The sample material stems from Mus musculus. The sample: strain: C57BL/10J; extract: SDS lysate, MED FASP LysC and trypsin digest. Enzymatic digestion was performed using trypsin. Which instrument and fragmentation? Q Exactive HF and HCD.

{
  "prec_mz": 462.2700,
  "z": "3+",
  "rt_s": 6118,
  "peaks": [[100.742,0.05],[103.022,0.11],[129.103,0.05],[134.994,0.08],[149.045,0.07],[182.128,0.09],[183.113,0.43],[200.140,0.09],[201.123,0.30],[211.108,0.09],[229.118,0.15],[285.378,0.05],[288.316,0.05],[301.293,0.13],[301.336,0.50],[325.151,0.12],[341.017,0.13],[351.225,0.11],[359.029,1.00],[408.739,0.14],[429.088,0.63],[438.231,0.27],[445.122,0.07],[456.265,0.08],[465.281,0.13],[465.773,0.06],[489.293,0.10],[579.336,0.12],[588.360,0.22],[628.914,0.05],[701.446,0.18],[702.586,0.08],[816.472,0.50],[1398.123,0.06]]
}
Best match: QVDLIDLVRWK
Confidence in the match: confident
Also possible: none close
Chemical formula: C64H105N17O17
Calculated mass: 1383.7874 Da
Explained intensity: 35%
Bond coverage: 6 of 10
Organism: Mus musculus
Observed mass: 1383.788 Da
Residues the ladder does not order: Q1-V2, D3-L4, R9-K11
Annotation: 489.29: y(3), 588.36: y(4), 701.45: y(5), 351.23: y(5) 2+, 816.47: y(6), 408.74: y(6) 2+, 465.28: y(7) 2+, 579.34: y(9) 2+, 129.10: y(1)-H2O, 211.11: b(2)-NH3, 325.15: b(3)-H2O, 438.23: b(4)-H2O, 200.14: a(2), 456.27: p-H2O 3+